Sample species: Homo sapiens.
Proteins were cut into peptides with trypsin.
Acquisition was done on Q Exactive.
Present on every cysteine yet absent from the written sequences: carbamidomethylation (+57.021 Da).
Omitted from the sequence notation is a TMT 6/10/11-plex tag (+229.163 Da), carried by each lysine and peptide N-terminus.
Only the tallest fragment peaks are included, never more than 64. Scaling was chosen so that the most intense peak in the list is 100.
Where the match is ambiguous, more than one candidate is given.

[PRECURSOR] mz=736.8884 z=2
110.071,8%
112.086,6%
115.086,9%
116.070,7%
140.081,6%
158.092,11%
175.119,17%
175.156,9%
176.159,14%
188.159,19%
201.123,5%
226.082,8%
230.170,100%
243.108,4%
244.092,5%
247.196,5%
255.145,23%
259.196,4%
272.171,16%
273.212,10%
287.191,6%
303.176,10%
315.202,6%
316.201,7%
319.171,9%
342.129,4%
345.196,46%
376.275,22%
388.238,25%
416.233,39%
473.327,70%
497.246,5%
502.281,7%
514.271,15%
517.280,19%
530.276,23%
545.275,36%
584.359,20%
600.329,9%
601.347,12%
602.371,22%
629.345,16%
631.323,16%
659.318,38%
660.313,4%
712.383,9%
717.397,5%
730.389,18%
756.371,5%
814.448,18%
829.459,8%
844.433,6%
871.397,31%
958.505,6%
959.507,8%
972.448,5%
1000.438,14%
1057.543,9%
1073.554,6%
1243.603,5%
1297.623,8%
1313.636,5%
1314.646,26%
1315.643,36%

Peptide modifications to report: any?
No, none.

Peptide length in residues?
A total of 9 residues.

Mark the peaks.
y1 +K 376.275, y2 +P 473.327, y3 +E 602.371, y4 +D 717.397, y5 +P 814.448, y7 +EN 1057.543, b1 +D 345.196, b2 +A 416.233, b3 +E 545.275, b4 +N 659.318, b5 +P 756.371, b6 +D 871.397, b7 +E 1000.438, y3-H2O 584.359, a2 388.238, a3 517.280, a4 631.323, a7 972.448, internal-EN-H2O 226.082, internal-EN 244.092, internal-PDE 342.129, cleaved tag 230.170

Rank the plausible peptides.
DAENPDEPK (firm, 99%)

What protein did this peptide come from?
Rab3 GTPase-activating protein non-catalytic subunit (RAB3GAP2, Q9H2M9), residues 964 to 972.

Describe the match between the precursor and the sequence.
Referenced to the computed m/z of 736.8853, the error is +4.2 ppm.